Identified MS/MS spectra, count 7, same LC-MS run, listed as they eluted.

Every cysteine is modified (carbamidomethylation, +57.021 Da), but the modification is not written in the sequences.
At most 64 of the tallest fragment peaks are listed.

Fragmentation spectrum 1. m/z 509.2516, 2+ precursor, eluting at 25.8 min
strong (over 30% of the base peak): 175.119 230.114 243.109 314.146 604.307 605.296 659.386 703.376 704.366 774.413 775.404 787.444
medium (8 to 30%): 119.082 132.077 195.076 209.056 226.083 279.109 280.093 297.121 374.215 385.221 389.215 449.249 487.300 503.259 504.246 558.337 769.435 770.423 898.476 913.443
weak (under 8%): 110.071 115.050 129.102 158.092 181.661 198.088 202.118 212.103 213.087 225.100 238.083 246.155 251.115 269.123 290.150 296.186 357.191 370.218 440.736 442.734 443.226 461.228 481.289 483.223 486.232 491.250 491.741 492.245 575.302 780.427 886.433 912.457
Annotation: 175.119 [y1 +R], 290.150 [y2 +D], 389.215 [y3 +V], 504.246 [y4 +N(deam)], 605.296 [y5 +T], 704.366 [y6 +V], 775.404 [y7 +A], 243.109 [b2 +NQ], 314.146 [b3 +A], 158.092 [y1-17], 486.232 [y4-18], 886.433 [y8-17], 443.226 [y8-18^2], 225.100 [b2-18], 226.083 [b2-17], 297.121 [b3-17]
Best hit: NQAVTN(deam)VDR
Conf.: 98%
PTMs: deamidation on N6
Elemental formula: C40H68N14O17
Explained intensity: 36%
Neutral mass: 1016.489 Da

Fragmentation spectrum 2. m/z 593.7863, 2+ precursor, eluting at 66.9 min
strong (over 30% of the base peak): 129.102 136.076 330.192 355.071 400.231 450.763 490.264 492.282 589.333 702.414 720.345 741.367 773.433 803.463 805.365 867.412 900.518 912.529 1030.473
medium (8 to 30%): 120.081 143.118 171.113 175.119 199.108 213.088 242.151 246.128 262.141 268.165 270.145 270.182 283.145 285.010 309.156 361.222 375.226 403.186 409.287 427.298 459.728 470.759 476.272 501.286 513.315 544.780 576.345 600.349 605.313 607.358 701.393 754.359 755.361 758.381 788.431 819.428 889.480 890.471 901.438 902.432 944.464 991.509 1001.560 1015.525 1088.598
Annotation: 262.141 [y2 +DK], 375.226 [y3 +I], 476.272 [y4 +T], 605.313 [y5 +E], 720.345 [y6 +D], 867.412 [y7 +F], 1030.473 [y8 +Y], 129.102 [a2], 120.081 [imm F], 136.076 [imm Y]
Best hit: GVYFDETIDK
Conf.: 98%
PTMs: none
Elemental formula: C54H79N11O19
Explained intensity: 21%
Neutral mass: 1185.558 Da

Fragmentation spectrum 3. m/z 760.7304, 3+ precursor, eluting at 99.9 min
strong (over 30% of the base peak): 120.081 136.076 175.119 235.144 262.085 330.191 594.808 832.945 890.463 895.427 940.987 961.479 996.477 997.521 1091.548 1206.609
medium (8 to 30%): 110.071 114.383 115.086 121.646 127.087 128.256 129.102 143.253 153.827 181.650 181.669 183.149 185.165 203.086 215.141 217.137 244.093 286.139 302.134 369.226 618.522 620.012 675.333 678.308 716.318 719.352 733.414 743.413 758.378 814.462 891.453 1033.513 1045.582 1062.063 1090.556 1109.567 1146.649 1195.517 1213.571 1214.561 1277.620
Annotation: 175.119 [y1 +R], 743.413 [y7], 814.462 [y8 +A], 832.945 [y15^2], 890.463 [y16^2 +D], 940.987 [y17^2 +T], 997.521 [y18^2 +L], 1062.063 [y19^2 +E], 1090.556 [y20^2 +G], 286.139 [b3 +VGE], 996.477 [b19^2], 1091.548 [b10-17], 129.102 [a2], 110.071 [imm H]
Best hit: VGELTDSLHRDELANAQAALR isolated at M+1
Conf.: 99%
PTMs: none
Elemental formula: C95H159N31O34
Explained intensity: 31%
Neutral mass: 2279.169 Da (M+1 peak)

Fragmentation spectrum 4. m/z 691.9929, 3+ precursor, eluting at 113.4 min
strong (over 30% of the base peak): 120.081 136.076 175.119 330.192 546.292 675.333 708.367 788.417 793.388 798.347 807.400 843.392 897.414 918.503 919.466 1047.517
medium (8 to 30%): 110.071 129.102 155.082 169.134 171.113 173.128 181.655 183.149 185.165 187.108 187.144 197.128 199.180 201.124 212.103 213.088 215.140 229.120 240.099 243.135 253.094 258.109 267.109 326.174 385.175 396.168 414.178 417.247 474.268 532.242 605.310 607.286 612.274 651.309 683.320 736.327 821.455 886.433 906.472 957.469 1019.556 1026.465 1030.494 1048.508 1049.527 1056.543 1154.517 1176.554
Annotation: 175.119 [y1 +R], 417.247 [y3 +IE], 546.292 [y4 +E], 675.333 [y5 +E], 788.417 [y6 +L], 919.466 [y7 +M], 1047.517 [y8 +Q], 1176.554 [y9 +E], 267.109 [b2 +HE], 414.178 [b3 +F], 612.274 [b5 +PT], 683.320 [b6 +A], 798.347 [b7 +D], 897.414 [b8 +V], 1026.465 [b9 +E], 1154.517 [b10 +Q], 1030.494 [y8-17], 396.168 [b3-18], 201.124 [internal VE-28], 215.140 [internal LE-28], 229.120 [internal VE], 240.099 [internal EQ-18], 243.135 [internal LE], 258.109 [internal EQ], 385.175 [internal PTAD], 110.071 [imm H], 120.081 [imm F]
Best hit: HEFPTADVEQMLEEIER isolated at M+1
Conf.: 99%
PTMs: none
Elemental formula: C89H137N23O32S
Explained intensity: 52%
Neutral mass: 2072.957 Da (M+1 peak)

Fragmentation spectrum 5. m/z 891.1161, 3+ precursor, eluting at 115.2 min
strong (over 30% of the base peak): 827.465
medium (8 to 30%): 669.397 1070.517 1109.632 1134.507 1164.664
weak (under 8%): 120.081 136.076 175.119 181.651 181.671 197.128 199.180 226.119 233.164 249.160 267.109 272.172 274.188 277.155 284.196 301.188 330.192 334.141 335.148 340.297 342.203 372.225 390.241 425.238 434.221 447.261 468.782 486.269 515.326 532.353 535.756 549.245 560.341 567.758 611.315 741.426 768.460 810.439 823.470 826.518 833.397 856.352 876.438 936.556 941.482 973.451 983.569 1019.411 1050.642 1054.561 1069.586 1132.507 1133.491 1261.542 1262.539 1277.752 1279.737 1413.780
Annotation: 301.188 [y3 +GPK], 372.225 [y4 +A], 669.397 [y7 +PSI], 768.460 [y8 +V], 1069.586 [y11 +SDV], 267.109 [b2 +HE], 856.352 [b7], 1019.411 [b8 +Y], 1132.507 [b9 +L], 1261.542 [b10 +E], 1164.664 [y12-18], 120.081 [imm F], 136.076 [imm Y], 1262.539 [b10 iso1]
Best hit: HEPEFSEYLELNLSDVVPSIAGPK isolated at M+1
Conf.: 90%
PTMs: none
Elemental formula: C121H184N28O40
Explained intensity: 17%
Neutral mass: 2670.326 Da (M+1 peak)

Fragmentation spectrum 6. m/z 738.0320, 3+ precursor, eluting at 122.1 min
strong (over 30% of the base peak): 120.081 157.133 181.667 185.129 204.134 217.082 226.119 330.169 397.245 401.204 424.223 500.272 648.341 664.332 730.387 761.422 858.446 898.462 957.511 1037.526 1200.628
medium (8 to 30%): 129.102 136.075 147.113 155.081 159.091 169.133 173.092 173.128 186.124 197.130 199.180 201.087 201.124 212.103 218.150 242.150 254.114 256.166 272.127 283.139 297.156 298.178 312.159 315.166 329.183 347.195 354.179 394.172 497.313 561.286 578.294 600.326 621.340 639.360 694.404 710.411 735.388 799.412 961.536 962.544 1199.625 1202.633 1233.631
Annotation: 147.113 [y1 +K], 218.150 [y2 +A], 347.195 [y3 +E], 648.341 [y6 +GMI], 761.422 [y7 +I], 961.536 [y9 +TV], 217.082 [b2 +TD], 330.169 [b3 +L], 401.204 [b4 +A], 500.272 [b5 +V], 129.102 [y1-18], 201.124 [y2-17], 329.183 [y3-18], 312.159 [b3-18], 159.091 [imm W], 962.544 [y9 iso1]
Best hit: TDLAVWAEDTM(ox)TVIGMIEAK isolated at M+2
Conf.: 90%
Other candidates: TDLAVW(ox)AEDTMTVIGMIEAK isolated at M+2 - 5%
PTMs: oxidation on M11
Elemental formula: C96H156N22O33S2
Explained intensity: 32%
Neutral mass: 2211.074 Da (M+2 peak)

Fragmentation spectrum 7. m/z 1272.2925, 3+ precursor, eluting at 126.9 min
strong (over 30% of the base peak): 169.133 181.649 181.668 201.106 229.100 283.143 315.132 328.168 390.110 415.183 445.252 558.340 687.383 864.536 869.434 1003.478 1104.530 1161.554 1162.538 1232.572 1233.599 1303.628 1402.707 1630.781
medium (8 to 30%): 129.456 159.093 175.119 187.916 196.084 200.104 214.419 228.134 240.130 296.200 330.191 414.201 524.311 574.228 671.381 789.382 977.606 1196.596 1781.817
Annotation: 175.119 [y1 +R], 445.252 [y4 +QAA], 558.340 [y5 +I], 687.383 [y6 +E], 1003.478 [y9 +SND], 1104.530 [y10 +T], 1161.554 [y11 +G], 1232.572 [y12 +A], 1303.628 [y13 +A], 1402.707 [y14 +V], 1630.781 [y16 +PM], 414.201 [b4], 574.228 [b5 +C], 869.434 [b8 +PVV], 200.104 [internal AQ], 201.106 [internal PM-28], 228.134 [internal IN], 229.100 [internal PM], 296.200 [internal PVV], 315.132 [internal DAQ], 328.168 [internal PMV], 390.110 [internal NDC], 415.183 [internal WPM], 524.311 [internal PVVID], 671.381 [internal PVVIDF], 159.093 [imm W]
Best hit: AINDCPVVIDFIVGADAQVWPMVAAGTSNDEIQAAR isolated at M+1
Conf.: 90%
PTMs: only the fixed ones
Elemental formula: C166H261N45O54S2
Explained intensity: 65%
Neutral mass: 3813.856 Da (M+1 peak)

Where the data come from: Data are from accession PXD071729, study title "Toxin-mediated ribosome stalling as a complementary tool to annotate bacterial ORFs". This one is from Mycobacterium tuberculosis H37Rv. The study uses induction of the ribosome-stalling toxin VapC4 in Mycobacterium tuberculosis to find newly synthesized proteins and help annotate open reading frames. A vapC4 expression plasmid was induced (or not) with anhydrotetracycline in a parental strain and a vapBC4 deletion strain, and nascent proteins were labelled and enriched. The proteins had been digested by trypsin. The experiment used Orbitrap Eclipse as its mass spectrometer.